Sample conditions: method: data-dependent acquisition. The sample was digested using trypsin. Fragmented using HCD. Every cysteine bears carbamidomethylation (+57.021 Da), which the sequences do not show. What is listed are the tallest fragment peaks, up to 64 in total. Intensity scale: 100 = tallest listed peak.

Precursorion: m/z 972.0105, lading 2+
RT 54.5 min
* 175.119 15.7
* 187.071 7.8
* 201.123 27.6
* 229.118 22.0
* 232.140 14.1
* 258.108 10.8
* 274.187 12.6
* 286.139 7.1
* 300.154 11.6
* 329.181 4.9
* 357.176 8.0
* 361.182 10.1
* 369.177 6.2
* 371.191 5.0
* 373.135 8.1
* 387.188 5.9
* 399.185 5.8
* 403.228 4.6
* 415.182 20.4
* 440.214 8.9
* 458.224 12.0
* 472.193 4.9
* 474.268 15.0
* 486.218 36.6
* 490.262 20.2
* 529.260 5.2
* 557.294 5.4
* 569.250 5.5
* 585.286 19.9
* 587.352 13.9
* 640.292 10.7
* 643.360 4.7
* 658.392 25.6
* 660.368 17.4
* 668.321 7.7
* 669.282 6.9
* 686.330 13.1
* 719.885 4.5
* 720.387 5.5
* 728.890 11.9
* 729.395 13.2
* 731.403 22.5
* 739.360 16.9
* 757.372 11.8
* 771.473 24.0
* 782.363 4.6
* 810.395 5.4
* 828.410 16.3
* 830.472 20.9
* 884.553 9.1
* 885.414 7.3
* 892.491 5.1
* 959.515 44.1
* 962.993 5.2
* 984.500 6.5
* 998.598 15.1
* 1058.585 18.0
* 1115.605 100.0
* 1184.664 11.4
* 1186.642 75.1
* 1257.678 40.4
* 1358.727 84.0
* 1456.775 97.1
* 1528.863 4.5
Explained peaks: [(1115.605, "y10"), (1358.727, "y13"), (1186.642, "y11"), (959.515, "y8"), (1257.678, "y12"), (486.218, "b5"), (201.123, "a2"), (731.403, "y6"), (229.118, "b2"), (830.472, "y7"), (415.182, "b4"), (490.262, "y4"), (585.286, "b6"), (1058.585, "y9"), (660.368, "y5"), (739.360, "b8-H2O"), (828.410, "b9"), (175.119, "y1"), (729.395, "y14 2+"), (686.330, "b7"), (274.187, "y2"), (458.224, "a5"), (757.372, "b8"), (300.154, "b3"), (258.108, "int ADA"), (357.176, "int ADAV"), (187.071, "int AD"), (668.321, "b7-H2O"), (286.139, "int DAV"), (984.500, "b11"), (387.188, "a4"), (557.294, "a6"), (810.395, "b9-H2O"), (962.993, "parent-H2O 2+"), (371.191, "int IADA"), (329.181, "int AK[+42.0106]S"), (403.228, "y3")]
Hits:
1) DIADAVTAAGVEVAK[+42.0106]SEVR, 90%
Chemical formula: C82H139N23O31; Monoisotopic mass: 1942.0007 Da; Intensity explained: 69%; Precursor neutral mass: 1942.006 Da